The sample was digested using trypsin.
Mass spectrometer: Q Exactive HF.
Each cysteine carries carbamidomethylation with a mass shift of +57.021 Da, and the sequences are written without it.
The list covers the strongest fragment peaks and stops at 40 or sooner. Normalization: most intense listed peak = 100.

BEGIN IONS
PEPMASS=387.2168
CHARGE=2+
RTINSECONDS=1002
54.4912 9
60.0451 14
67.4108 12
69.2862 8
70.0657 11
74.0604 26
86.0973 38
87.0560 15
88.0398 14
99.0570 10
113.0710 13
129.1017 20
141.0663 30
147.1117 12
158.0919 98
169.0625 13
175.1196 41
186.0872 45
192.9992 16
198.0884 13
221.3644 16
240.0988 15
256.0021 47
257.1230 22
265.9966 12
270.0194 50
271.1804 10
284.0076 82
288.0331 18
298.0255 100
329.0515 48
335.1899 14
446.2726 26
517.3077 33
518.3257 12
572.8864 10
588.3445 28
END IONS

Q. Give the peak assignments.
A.
y1 +R: 175.1196
y4 +GTL: 446.2726
y5 +A: 517.3077
y6 +A: 588.3445
b2 +NA: 186.0872
b3 +A: 257.1230
y2-17: 271.1804
b2-17: 169.0625
b3-17: 240.0988
a1: 87.0560
a2: 158.0919
immonium T: 74.0604
immonium L/I: 86.0973

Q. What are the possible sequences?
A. NAAAGTLR (0.95)